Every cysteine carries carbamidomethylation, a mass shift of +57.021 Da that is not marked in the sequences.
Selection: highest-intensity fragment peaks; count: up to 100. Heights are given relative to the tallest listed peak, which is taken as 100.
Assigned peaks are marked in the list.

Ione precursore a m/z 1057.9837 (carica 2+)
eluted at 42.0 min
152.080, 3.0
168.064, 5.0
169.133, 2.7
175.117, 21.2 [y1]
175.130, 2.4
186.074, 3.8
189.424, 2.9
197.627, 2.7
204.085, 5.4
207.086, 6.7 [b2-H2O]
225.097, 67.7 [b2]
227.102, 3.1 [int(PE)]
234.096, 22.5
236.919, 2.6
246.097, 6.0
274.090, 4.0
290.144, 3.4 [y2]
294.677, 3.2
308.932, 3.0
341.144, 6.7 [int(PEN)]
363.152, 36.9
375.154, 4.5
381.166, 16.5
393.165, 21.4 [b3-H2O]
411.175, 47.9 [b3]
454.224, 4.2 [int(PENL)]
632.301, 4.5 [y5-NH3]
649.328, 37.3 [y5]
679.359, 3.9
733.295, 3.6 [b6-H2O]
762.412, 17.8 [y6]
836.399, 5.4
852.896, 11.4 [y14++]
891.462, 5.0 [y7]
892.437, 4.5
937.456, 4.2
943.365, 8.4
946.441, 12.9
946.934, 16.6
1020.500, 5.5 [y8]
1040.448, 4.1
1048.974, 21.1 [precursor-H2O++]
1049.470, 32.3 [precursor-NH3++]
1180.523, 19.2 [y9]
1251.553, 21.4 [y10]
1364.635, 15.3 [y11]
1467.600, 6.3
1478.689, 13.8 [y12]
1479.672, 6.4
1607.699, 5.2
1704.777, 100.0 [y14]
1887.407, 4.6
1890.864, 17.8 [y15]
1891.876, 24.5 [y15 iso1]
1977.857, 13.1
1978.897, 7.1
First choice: HSWPENLACEELPVYDR
Confidence: near certain
Matched intensity: 70%
Bond coverage: 12 of 16
Species: Homo sapiens
Observed mass: 2113.953 Da
Residues the ladder does not order: H1-S2, P4-E5, P13-Y15

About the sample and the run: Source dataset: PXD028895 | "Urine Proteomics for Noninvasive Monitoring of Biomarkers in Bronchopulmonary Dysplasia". Species sampled: Homo sapiens. Sample details: material: urine; time: within 72 hours of birth; extract: MStern Blotting tryptic digest. The protease used was trypsin. Fragmentation was carried out by HCD, with Q Exactive as the instrument.